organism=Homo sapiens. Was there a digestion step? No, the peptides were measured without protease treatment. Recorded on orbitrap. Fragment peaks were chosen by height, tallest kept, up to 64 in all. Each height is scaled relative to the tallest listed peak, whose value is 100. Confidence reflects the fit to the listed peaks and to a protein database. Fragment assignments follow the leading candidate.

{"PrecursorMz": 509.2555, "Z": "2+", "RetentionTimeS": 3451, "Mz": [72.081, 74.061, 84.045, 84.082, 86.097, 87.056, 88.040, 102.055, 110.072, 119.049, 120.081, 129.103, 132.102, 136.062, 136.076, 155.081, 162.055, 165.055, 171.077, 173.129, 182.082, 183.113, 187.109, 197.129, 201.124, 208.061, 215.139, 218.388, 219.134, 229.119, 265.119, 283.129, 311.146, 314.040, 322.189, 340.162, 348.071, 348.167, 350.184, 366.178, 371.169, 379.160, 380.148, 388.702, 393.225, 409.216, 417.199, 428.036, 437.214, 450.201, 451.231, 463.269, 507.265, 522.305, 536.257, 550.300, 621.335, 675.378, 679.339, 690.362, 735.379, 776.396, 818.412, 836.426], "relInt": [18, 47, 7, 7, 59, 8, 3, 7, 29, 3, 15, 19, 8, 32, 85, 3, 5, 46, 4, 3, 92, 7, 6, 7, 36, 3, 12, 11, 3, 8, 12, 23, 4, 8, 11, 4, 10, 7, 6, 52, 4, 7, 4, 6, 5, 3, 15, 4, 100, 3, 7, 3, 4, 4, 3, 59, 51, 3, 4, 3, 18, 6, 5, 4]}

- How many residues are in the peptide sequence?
  Peptide length = 9 residues.

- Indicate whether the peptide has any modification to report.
  No reportable modification.

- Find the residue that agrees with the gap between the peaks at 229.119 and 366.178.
  Gap 137.059: histidine (H), residue mass 137.059.

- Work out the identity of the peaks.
  - y1 +Y, 182.082
- y2 +T, 283.129
- b2 +DI, 229.119
- b3 +H, 366.178
- b4 +A, 437.214
- b5 +I, 550.300
- b6 +A, 621.335
- b7 +N, 735.379
- b8 +T, 836.426
- y2-H2O, 265.119
- y3-H2O, 379.160
- y3-NH3, 380.148
- y4-H2O, 450.201
- b3-H2O, 348.167
- b8-H2O, 818.412
- a1, 88.040
- a2, 201.124
- a5, 522.305
- internal IHA, 322.189
- internal HAIA, 393.225
- imm. T, 74.061
- imm. L/I, 86.097
- imm. N, 87.056
- imm. H, 110.072
- imm. Y, 136.076

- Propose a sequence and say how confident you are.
  DIHAIANTY (confidence 0.99)